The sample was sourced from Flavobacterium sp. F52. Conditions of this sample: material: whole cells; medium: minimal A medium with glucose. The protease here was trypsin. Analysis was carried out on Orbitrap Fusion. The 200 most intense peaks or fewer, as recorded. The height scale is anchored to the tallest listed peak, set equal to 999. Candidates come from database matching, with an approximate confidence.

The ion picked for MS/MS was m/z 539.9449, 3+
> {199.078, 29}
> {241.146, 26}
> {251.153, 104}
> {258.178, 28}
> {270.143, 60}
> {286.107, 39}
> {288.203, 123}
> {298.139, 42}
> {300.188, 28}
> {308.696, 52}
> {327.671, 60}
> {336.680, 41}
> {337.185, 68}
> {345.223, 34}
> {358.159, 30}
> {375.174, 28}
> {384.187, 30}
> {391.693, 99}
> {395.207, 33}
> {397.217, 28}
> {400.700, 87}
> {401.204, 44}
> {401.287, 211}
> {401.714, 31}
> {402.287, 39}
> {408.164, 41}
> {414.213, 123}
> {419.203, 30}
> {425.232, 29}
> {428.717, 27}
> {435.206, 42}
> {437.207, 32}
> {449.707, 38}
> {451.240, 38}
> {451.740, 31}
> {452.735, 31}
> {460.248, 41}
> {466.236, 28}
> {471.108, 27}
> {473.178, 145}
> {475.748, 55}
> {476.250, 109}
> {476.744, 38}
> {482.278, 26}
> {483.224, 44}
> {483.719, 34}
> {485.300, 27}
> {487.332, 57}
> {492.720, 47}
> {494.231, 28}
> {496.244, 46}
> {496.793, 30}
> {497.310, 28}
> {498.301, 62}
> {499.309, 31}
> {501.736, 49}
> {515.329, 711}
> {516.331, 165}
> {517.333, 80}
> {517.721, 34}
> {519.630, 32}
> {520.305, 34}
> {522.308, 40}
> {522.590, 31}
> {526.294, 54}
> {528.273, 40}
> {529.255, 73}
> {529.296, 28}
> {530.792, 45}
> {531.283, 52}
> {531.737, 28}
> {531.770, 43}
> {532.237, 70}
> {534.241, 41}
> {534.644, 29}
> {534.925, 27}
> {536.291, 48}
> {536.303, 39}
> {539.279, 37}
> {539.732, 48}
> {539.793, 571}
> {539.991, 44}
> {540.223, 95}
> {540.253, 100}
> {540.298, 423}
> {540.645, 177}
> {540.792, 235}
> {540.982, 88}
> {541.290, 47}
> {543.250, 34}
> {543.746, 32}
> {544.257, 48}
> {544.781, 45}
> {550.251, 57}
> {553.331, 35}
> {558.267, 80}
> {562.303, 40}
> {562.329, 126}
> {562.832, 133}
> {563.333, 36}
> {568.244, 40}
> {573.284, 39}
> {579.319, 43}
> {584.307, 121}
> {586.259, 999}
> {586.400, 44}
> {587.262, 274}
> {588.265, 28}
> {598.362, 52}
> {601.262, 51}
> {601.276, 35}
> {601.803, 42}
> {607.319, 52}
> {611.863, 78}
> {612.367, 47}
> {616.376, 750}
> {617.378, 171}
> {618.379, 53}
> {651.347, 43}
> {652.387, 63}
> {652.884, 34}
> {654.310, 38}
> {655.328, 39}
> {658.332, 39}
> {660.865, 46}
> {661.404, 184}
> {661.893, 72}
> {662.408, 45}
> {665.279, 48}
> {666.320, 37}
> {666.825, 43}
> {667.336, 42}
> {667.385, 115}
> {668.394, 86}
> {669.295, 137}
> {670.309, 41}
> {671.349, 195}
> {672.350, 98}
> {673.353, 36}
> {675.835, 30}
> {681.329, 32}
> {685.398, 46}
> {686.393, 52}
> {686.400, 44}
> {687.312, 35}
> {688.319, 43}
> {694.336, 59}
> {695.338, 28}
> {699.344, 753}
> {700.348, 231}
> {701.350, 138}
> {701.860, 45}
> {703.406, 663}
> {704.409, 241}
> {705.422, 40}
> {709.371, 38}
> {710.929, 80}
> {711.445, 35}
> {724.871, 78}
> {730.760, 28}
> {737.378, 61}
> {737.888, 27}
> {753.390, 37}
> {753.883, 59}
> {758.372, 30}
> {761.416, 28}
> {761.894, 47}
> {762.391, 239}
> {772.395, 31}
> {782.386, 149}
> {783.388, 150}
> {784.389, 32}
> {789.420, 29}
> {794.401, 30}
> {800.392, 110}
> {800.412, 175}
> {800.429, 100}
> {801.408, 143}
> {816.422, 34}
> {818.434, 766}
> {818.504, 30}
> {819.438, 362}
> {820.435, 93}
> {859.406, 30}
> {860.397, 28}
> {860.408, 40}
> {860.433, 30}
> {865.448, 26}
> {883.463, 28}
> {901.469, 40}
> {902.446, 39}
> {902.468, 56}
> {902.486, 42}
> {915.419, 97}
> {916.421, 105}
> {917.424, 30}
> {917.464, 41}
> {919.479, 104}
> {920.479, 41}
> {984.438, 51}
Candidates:
- ELKDWQDSLLGGKE: tentative, 60%
Peak identities: b5-H2O 2+ 327.671, b6-H2O 2+ 391.693, b6 2+ 400.700, b6 2+ isotope 401.204, b7-NH3 2+ 449.707, b8-H2O 2+ 492.720, b8 2+ 501.736, b9 2+ 558.267, y6-H2O 598.362, y6 616.376, y6 isotope 617.378, y6 2nd isotope 618.379, y7-H2O 685.398, y7 703.406, y7 isotope 704.409, b6-H2O 782.386, b6-H2O isotope 783.388, b6-H2O 2nd isotope 784.389, b6 800.392, y8-H2O 800.412, y8 818.434, y8 isotope 819.438, y8 2nd isotope 820.435, b7 915.419, b7 isotope 916.421, b7 2nd isotope 917.424, b8-H2O 984.438